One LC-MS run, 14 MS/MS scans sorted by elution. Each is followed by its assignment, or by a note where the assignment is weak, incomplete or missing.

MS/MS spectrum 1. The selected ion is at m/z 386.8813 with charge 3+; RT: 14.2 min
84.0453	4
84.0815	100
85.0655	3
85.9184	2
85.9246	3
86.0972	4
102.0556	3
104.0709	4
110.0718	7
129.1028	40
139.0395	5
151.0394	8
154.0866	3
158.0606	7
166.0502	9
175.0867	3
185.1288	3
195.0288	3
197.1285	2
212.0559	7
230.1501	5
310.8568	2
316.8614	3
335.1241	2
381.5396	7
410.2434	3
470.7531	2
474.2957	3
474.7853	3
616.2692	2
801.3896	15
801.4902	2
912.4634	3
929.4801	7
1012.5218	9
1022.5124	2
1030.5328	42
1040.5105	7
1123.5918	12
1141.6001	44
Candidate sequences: none found
Precursor neutral mass: 1157.622 Da

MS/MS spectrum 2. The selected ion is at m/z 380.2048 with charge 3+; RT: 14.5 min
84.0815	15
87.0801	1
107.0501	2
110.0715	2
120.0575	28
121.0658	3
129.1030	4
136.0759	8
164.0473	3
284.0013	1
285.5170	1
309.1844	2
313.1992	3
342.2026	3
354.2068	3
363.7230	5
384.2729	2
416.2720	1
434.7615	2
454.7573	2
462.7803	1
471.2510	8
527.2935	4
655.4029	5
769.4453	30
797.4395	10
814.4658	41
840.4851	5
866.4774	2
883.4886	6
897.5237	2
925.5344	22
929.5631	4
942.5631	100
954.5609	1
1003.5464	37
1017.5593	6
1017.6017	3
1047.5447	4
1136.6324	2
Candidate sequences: unidentified
Precursor neutral mass: 1137.593 Da

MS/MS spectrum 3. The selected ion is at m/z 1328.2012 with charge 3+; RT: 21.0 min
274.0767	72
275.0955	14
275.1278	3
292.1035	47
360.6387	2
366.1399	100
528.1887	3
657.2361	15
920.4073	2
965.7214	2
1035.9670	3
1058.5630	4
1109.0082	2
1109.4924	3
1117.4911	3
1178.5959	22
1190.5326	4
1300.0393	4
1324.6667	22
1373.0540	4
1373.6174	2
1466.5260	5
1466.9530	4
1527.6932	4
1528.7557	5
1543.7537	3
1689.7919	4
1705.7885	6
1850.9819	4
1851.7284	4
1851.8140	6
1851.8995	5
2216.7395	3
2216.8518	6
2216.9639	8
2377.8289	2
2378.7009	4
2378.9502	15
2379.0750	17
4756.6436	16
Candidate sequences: no confident match
Precursor neutral mass: 3981.582 Da

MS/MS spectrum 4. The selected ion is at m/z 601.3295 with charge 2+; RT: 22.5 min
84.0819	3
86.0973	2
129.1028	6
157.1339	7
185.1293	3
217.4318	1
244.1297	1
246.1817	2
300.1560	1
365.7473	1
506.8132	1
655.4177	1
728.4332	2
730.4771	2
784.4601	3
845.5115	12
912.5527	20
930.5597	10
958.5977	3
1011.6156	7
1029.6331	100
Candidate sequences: unassigned
Precursor neutral mass: 1200.644 Da

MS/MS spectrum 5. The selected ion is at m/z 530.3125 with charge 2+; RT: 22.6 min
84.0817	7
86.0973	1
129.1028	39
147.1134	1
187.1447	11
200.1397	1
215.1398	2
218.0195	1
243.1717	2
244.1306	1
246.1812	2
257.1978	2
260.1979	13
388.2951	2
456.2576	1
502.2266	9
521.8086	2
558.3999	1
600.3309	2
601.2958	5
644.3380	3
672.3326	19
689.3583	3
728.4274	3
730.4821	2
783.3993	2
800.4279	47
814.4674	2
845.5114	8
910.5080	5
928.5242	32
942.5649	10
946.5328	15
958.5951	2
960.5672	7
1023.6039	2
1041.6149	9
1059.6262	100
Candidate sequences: unassigned
Precursor neutral mass: 1058.610 Da

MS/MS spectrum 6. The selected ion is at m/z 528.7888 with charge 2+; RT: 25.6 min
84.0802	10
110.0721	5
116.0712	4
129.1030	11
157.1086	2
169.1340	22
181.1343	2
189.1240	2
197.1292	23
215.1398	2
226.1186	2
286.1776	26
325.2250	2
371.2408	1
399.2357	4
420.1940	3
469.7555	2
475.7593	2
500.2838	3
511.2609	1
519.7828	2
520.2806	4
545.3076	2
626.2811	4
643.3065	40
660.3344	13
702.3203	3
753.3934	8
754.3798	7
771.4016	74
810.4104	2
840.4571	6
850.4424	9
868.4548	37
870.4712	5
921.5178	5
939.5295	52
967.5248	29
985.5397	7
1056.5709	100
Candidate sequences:
1. REIEDKPVA, fairly high
2. RLEEDKPAV, very low
More than one peptide fits the precursor and some of the fragments.
Formula: C45H77N13O16
Share of listed intensity explained: 86%
Species: Homo sapiens
Precursor neutral mass: 1055.563 Da
Order taken from the database: R1-I3, E4-D5
Peak identities (first sequence): precursor (1056.5709), b6 (771.4016), a8 (939.5295), b5 (643.3065), b7 (868.4548), b8 (967.5248), y3 (286.1776), internal PV (197.1292), internal PV-CO (169.1340), immonium K-NH3 (84.0802), b7-H2O (850.4424), b6-H2O (753.3934), b6-NH3 (754.3798), a7 (840.4571), b3 (399.2357), precursor-NH3++ (520.2806), b5-NH3 (626.2811), y2 (189.1240), precursor-H2O++ (519.7828), internal KPV (325.2250), a3 (371.2408)

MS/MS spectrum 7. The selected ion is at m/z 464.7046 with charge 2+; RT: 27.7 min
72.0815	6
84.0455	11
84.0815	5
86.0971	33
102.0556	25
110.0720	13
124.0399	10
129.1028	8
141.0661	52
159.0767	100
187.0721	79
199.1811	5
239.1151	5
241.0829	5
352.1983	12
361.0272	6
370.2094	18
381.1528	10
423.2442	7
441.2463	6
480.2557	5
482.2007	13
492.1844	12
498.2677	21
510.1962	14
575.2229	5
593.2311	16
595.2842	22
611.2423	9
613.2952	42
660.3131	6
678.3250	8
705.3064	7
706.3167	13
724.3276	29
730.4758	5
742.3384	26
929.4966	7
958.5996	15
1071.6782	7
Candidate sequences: not identified
Precursor neutral mass: 927.395 Da

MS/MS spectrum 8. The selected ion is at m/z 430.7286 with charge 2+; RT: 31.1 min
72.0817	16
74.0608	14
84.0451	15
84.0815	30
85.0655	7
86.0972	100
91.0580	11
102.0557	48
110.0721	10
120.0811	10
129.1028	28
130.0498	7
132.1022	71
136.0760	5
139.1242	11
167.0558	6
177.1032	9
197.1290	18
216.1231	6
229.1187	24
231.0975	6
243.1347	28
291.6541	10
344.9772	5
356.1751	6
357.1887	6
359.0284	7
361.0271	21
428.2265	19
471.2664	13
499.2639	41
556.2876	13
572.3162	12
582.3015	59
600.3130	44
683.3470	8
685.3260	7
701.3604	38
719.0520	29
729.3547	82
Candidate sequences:
1. REAAATEI, fairly high
Formula: C35H61N11O14
Share of listed intensity explained: 68%
Species: Homo sapiens
Precursor neutral mass: 859.443 Da
Order taken from the database: R1-A3
Peak identities: immonium L/I (86.0972), b7 (729.3547), y1 (132.1022), b6-H2O (582.3015), immonium E (102.0557), b6 (600.3130), b5 (499.2639), a7 (701.3604), y2-H2O (243.1347), b4 (428.2265), immonium E-H2O (84.0451), immonium T (74.0608), a5 (471.2664), a6 (572.3162), b6-H2O++ (291.6541), b3 (357.1887), internal TE (231.0975), b7-H2O++ (356.1751)

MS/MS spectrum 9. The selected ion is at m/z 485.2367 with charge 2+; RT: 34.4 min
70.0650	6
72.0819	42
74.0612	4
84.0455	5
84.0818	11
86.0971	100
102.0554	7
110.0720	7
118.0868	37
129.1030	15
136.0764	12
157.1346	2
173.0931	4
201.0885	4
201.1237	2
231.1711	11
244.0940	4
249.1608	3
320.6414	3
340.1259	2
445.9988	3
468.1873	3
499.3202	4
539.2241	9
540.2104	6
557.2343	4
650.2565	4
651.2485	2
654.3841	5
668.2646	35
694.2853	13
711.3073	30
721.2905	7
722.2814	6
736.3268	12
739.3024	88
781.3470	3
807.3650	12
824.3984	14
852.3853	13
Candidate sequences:
1. AESHDQALV, fairly high
Formula: C40H64N12O16
Share of listed intensity explained: 75%
Species: Homo sapiens
Precursor neutral mass: 968.459 Da
Order taken from the database: A1-E2, S3-D5
Peak identities: immonium L/I (86.0971), b7 (739.3024), immonium V (72.0819), y1 (118.0868), b6 (668.2646), a7 (711.3073), b8 (852.3853), y2 (231.1711), b7-H2O (721.2905), immonium E (102.0554), immonium H (110.0720), b7-NH3 (722.2814), b5 (540.2104), immonium E-H2O (84.0455), b6-H2O (650.2565), internal DQ (244.0940), a2 (173.0931), b2 (201.0885), internal SHDQ (468.1873), internal SHD (340.1259)

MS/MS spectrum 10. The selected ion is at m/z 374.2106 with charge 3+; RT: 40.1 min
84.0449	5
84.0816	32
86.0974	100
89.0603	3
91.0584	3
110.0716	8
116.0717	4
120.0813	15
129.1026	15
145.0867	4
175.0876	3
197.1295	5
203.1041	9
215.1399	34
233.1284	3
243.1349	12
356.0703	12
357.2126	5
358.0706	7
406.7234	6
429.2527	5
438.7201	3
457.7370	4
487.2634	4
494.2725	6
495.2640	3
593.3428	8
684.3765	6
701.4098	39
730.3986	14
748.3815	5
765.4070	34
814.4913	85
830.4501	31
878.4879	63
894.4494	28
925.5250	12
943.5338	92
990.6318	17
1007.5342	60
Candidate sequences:
1. LEISSM(ox)RRI, medium
Precursor neutral mass: 1119.610 Da
Peak identities: immonium L/I (86.0974), y8-CH4SO (943.5338), y7-CH4SO (814.4913), y7 (878.4879), y8 (1007.5342), y6-CH4SO (701.4098), y6 (765.4070), a2 (215.1399), b2 (243.1349), b8-CH4SO (925.5250), y6-NH3 (748.3815), immonium E-H2O (84.0449), b8++ (495.2640)

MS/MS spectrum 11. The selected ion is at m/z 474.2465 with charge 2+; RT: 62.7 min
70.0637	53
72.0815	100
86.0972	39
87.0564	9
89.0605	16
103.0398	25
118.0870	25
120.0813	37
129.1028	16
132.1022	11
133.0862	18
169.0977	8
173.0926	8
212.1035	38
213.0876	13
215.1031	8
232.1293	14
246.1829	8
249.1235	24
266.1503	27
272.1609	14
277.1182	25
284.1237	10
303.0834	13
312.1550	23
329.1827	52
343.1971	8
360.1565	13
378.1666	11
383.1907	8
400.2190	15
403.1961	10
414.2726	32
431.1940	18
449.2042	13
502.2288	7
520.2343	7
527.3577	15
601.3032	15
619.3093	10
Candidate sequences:
1. FETAVAPNV, high
Formula: C43H66N10O14
Share of listed intensity explained: 67%
Species: Homo sapiens
Precursor neutral mass: 946.478 Da
Order taken from the database: F1-E2
Peak identities: immonium V (72.0815), immonium P (70.0637), y3 (329.1827), internal PN (212.1035), immonium F (120.0813), y1 (118.0870), b2 (277.1182), a2 (249.1235), y3-NH3 (312.1550), b4-H2O (431.1940), b6-H2O (601.3032), y4 (400.2190), y2 (232.1293), internal TAV (272.1609), b4 (449.2042), b3-H2O (360.1565), b3 (378.1666), b6 (619.3093), immonium N (87.0564), y2-NH3 (215.1031), internal AP (169.0977), y4-NH3 (383.1907), internal TA (173.0926), internal TAVA (343.1971)

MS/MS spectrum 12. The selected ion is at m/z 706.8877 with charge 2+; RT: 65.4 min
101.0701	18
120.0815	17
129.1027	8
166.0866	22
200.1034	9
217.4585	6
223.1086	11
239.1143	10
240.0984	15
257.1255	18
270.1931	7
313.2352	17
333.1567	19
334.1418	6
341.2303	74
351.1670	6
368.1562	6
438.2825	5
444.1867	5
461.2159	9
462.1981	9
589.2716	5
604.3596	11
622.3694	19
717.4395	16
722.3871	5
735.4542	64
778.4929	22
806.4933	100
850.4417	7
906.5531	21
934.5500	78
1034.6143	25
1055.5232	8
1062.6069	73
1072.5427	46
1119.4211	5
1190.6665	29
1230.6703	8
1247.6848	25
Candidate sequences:
1. RLAPPSLAQQQGF, high
Formula: C63H101N19O18
Share of listed intensity explained: 92%
Species: Homo sapiens
Precursor neutral mass: 1411.761 Da
Order taken from the database: R1-L2, P5-S6
Peak identities: b8 (806.4933), b9 (934.5500), b3 (341.2303), b10 (1062.6069), b7 (735.4542), y10 (1072.5427), b11 (1190.6665), b12 (1247.6848), a10 (1034.6143), a8 (778.4929), y1 (166.0866), a9 (906.5531), b6 (622.3694), y3-H2O (333.1567), internal QQ (257.1255), immonium Q (101.0701), a3 (313.2352), immonium F (120.0815), b7-H2O (717.4395), y2 (223.1086), b6-H2O (604.3596), internal AQ (200.1034), y4-NH3 (462.1981), y4-H2O (461.2159), b12-NH3 (1230.6703), y10-NH3 (1055.5232), b2 (270.1931), y3 (351.1670), y3-NH3 (334.1418), b4 (438.2825)

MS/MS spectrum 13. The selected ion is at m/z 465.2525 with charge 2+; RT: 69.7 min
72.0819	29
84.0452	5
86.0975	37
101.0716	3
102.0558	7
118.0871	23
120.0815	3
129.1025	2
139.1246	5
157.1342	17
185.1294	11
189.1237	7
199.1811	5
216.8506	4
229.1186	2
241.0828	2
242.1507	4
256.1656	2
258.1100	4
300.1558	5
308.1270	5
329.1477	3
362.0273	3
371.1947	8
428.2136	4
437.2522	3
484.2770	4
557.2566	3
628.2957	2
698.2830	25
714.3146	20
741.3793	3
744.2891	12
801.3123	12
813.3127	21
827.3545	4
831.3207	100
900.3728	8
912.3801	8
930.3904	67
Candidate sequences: unknown
Precursor neutral mass: 928.490 Da

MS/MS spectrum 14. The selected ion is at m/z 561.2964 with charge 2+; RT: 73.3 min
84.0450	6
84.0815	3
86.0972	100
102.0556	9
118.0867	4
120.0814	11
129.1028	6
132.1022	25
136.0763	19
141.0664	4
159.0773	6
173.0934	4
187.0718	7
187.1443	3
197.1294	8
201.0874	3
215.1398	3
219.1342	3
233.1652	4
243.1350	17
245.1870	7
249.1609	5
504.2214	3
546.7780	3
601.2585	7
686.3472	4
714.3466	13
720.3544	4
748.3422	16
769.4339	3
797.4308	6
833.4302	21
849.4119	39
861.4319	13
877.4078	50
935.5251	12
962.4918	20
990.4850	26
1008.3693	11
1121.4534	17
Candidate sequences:
1. GEEERLYII, fairly high
Formula: C50H80N12O17
Share of listed intensity explained: 66%
Species: Homo sapiens
Precursor neutral mass: 1120.578 Da
Order taken from the database: G1-E2, E3-R5
Peak identities: immonium L/I (86.0972), b7 (877.4078), a7 (849.4119), b8 (990.4850), y1 (132.1022), a8 (962.4918), immonium Y (136.0763), b6 (714.3466), y7 (935.5251), immonium E (102.0556), y2 (245.1870), b2 (187.0718), b5 (601.2585), immonium E-H2O (84.0450), a2 (159.0773), a6 (686.3472)

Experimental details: Organism(s): Homo sapiens. Conditions of this sample: extract: MHC class I immunoprecipitated peptides. Take into account that no protease digestion was applied to these peptides. Recorded on orbitrap.